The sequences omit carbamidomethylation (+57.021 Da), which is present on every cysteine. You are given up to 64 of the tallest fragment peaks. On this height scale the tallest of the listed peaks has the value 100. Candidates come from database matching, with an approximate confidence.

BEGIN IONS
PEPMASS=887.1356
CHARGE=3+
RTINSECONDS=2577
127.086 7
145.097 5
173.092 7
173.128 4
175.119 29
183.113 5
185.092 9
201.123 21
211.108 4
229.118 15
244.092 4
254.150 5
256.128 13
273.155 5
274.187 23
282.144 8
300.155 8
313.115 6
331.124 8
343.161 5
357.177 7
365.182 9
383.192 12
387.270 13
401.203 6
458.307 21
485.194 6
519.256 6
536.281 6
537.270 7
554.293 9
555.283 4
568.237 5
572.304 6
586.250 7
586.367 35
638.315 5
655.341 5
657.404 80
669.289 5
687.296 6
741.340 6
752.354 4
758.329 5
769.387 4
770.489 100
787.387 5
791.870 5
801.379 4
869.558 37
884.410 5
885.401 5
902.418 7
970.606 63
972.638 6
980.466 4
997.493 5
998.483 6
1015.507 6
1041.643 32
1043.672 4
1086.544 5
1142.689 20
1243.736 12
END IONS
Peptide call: EVATK[+43.0058]TNDIAGDGTTTATVLAQALVR (prob. 0.90)
Monoisotopic mass: 2658.3824 Da | Error: +1.0 ppm | Intensity explained: 82% | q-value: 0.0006 | Protein match: Chaperonin GroEL 1 (groEL1, P40171) | Residues: 75-100
Fragment ions:
  145.097 AT-CO internal
  173.092 AT internal
  175.119 y(1)
  201.123 a(2)
  211.108 b(2)-H2O
  229.118 b(2)
  244.092 AGD internal
  273.155 TK[+43.0058] internal
  274.187 y(2)
  282.144 b(3)-H2O
  300.155 b(3)
  313.115 TND-H2O internal
  331.124 TND internal
  343.161 NDI internal
  357.177 DIAG internal
  383.192 b(4)-H2O
  387.270 y(3)
  401.203 b(4)
  458.307 y(4)
  554.293 b(5)-H2O
  555.283 b(5)-NH3
  572.304 b(5)
  586.367 y(5)
  655.341 b(6)-H2O
  657.404 y(6)
  769.387 b(7)-H2O
  770.489 y(7)
  787.387 b(7)
  869.558 y(8)
  884.410 b(8)-H2O
  885.401 b(8)-NH3
  902.418 b(8)
  970.606 y(9)
  997.493 b(9)-H2O
  998.483 b(9)-NH3
  1015.507 b(9)
  1041.643 y(10)
  1086.544 b(10)
  1142.689 y(11)
  1243.736 y(12)

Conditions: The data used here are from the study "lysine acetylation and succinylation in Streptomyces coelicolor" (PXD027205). Source species: Streptomyces coelicolor. Mycelium from TSB with 50 mM glucose was lysed in urea buffer with deacetylase inhibitors, TCA-precipitated and trypsin-digested. Acetyl- or succinyl-lysine peptides were enriched with antibody beads and run by nanoLC-MS/MS, data-dependent top 20, on a Q Exactive Orbitrap. Proteins were proteolysed with trypsin. The mass spectrometer used was Q Exactive HF-X, with HCD as the fragmentation method.